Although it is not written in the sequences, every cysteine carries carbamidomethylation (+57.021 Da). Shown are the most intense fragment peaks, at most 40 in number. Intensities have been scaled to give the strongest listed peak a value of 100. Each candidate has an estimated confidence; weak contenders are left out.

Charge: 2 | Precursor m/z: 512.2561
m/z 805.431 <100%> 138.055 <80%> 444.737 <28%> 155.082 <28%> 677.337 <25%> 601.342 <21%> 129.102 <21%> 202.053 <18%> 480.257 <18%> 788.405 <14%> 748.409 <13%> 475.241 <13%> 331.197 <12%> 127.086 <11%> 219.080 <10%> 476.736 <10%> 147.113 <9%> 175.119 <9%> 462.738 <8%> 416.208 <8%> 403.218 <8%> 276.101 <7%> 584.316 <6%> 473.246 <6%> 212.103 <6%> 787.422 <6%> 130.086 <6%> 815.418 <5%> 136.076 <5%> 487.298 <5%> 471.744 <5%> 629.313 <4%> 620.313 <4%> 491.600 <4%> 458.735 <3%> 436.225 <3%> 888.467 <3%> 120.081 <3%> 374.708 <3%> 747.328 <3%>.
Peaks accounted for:
  120.08 Imm-F
  129.10 y1-H2O
  130.09 y1-NH3
  147.11 y1
  155.08 b2-CH4SO
  212.10 b3-CH4SO
  219.08 b2
  276.10 b3
  331.20 y3
  374.71 y6++
  403.22 y7++
  444.74 y8-CH4SO++
  475.24 internal GFNR
  476.74 y8++
  480.26 parent-CH4SO++
  487.30 y4
  584.32 y5-NH3
  601.34 y5
  629.31 b6-CH4SO
  748.41 y6
  787.42 y7-H2O
  788.41 y7-NH3
  805.43 y7
  888.47 y8-CH4SO
Candidate sequences: {"AM(ox)GFNRPSK": 0.99}
Mods: oxidation on M2
Formula: C43H70N14O13S
Monoisotopic mass: 1022.4967 Da
Precursor error: +0.9 ppm
Bond coverage: 7 of 8
Observed mass: 1022.498 Da

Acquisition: Sample from Homo sapiens. Recorded for this sample: clinical group: histologically normal; time: fetal; material: ovary; extract: basic reversed-phase peptide fractionation; method: basic reversed-phase fractionation, LTQ Orbitrap Elite; fraction: 02. The method of fragmentation was HCD.